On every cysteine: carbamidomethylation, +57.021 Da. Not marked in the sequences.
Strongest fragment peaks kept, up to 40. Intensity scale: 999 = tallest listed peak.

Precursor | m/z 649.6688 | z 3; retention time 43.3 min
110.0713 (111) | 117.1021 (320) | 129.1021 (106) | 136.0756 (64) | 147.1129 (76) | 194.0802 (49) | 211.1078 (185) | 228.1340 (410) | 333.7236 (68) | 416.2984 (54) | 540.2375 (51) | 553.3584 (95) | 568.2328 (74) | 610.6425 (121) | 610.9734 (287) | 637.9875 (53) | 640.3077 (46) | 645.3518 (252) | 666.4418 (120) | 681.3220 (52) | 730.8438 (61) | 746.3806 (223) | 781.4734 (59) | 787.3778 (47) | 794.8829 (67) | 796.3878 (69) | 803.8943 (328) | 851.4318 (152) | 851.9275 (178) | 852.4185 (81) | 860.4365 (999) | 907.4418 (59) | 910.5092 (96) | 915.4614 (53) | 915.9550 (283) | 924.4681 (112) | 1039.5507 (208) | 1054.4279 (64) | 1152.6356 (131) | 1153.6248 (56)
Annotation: y1 = 147.1129, y3 = 416.2984, y4 = 553.3584, y5 = 666.4418, y5^2 = 333.7236, y6 = 781.4734, y7 = 910.5092, y8 = 1039.5507, y9 = 1152.6356, y10^2 = 645.3518, y12^2 = 746.3806, y13^2 = 803.8943, y14^2 = 860.4365, y15^2 = 924.4681, b2 = 228.1340, y1-H2O = 129.1021, y13-H2O^2 = 794.8829, y14-H2O^2 = 851.4318, y14-NH3^2 = 851.9275, y15-H2O^2 = 915.4614, y15-NH3^2 = 915.9550, b2-NH3 = 211.1078, imm H = 110.0713
Leading candidate: VQLDSDHLEEDIHRLK
Confidence: confident
Modified residues: none; Chemical formula: C83H135N25O29; Error: -0.6 ppm; Explained intensity: 74%; Bond coverage: 13 of 15; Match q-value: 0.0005; Neutral mass: 1945.985 Da; Residues whose order the peaks leave open: S5-D6, R14-L15

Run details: Organisms in this study: Homo sapiens and Mus musculus. The sample: strain: C57BL/6; material: cerebellum; genotype: wild type; extract: whole tissue lysate (8 M urea); method: Orbitrap Exploris 480. Enzymatic digestion was performed using trypsin. The fragments were produced by HCD.